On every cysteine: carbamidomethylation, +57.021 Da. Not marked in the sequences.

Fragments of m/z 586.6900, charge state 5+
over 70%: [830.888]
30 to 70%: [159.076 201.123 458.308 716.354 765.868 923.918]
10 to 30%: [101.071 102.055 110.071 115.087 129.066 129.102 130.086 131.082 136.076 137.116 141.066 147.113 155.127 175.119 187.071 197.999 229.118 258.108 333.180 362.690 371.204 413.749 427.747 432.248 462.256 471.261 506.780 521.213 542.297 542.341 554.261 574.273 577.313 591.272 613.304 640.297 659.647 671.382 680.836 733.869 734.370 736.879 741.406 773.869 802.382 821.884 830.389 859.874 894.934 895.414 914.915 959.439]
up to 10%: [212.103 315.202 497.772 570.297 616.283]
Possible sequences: {"KRQAEQLSAAGEGGDAGRMDTEEARPAK": "99%"}
PTMs: none
Elemental formula: C117H197N41O45S
Theoretical neutral mass: 2928.4108 Da
Intensity explained: 64%
Source protein: RNA-binding protein PNO1 (PNO1, Q9NRX1)
Position in protein: 29-56
Observed mass: 2928.414 Da
Order taken from the database: K1-Q6, G17-R18, M19-E22, A24-R25, P26-A27
Peaks accounted for:
147.113	y1
315.202	y3
542.341	y5
671.382	y6
574.273	y10 2+
680.836	y12 2+
716.354	y13 2+
773.869	y14 2+
802.382	y15 2+
830.888	y16 2+
554.261	y16 3+
895.414	y17 2+
923.918	y18 2+
616.283	y18 3+
959.439	y19 2+
741.406	b6
371.204	b6 2+
427.747	b7 2+
471.261	b8 2+
506.780	b9 2+
542.297	b10 2+
129.102	y1-H2O
130.086	y1-NH3
201.123	y2-NH3
821.884	y16-H2O 2+
914.915	y18-H2O 2+
362.690	b6-NH3 2+
462.256	b8-H2O 2+
497.772	b9-H2O 2+
129.066	int AG
131.082	int SA-CO
141.066	int SA-H2O
159.076	int SA
187.071	int GE
258.108	int EQ
101.071	Q immonium
102.055	E immonium

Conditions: Organism(s): Homo sapiens. Experimental condition: strain: HEK293; material: cells; extract: total proteome; method: SILAC labelling; fraction: 09. The sample was digested using trypsin. These are HCD spectra.